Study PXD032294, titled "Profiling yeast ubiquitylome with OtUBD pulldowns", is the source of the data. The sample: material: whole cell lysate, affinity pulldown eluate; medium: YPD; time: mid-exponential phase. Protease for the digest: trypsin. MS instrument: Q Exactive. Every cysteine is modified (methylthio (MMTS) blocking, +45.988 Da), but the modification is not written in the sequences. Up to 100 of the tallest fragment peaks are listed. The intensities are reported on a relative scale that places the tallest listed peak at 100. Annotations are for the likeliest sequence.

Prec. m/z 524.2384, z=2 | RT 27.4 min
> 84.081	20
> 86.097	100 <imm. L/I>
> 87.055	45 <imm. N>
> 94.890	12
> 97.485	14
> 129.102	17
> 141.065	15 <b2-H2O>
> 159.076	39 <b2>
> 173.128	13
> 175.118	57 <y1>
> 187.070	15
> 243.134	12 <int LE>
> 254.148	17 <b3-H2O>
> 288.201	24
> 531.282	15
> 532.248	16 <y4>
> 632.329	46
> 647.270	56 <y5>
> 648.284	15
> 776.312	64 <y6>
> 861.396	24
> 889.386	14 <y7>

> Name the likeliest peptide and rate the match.
#1 ASLEDQNDR (99%)

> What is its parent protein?
Probable mannosyltransferase KTR7 (KTR7, P40504), residues 171 to 179.

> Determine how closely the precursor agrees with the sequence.
Since the calculated m/z is 524.2387, the error works out to -0.6 ppm.